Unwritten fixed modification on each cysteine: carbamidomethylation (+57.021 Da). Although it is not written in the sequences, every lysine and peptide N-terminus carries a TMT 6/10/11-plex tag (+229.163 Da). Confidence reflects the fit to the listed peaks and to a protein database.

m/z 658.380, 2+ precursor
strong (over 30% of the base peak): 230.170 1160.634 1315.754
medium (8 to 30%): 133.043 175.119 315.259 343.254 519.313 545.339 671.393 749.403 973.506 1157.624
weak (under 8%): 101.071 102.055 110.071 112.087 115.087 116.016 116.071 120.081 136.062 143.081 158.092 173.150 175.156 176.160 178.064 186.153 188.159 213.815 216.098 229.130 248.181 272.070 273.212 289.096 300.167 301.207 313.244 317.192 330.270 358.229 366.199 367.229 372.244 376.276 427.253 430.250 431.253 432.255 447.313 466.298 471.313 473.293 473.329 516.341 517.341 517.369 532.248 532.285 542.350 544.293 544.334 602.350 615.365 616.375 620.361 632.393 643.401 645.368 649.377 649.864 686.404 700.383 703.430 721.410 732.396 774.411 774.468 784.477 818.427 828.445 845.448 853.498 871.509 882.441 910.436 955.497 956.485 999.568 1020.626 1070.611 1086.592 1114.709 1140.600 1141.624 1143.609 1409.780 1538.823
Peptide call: LQAEISQAAR [very high, 99%]
Formula: C53[13C]4H99N16[15N]O18 | Matched intensity: 52% | Bond coverage: 9 of 9 | Protein's organism: Homo sapiens | Residues the ladder does not order: none
Peak labels:
175.119: y1
317.192: y3
532.285: y5
645.368: y6
774.411: y7
845.448: y8
973.506: y9
343.254: b1
471.313: b2
542.350: b3
671.393: b4
784.477: b5
871.509: b6
999.568: b7
1070.611: b8
158.092: y1-NH3
229.130: y2-NH3
300.167: y3-NH3
955.497: y9-H2O
956.485: y9-NH3
853.498: b6-H2O
315.259: a1
643.401: a4
649.377: p-H2O²⁺
649.864: p-NH3²⁺
1315.754: p
101.071: imm(Q)
102.055: imm(E)
112.087: imm(R-NH3)
230.170: tag ion

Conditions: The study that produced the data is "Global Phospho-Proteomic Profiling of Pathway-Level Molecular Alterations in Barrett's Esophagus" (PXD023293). The sample originates from Homo sapiens. Recorded for this sample: material: esophageal biopsy; multiplexed: Barrett's esophagus, paired adjacent normal and non-Barrett's control biopsies. The proteins had been digested by trypsin. Mass spectrometer: Q Exactive HF-X. Fragments with a clear isotope pattern were recalculated as singly charged ions.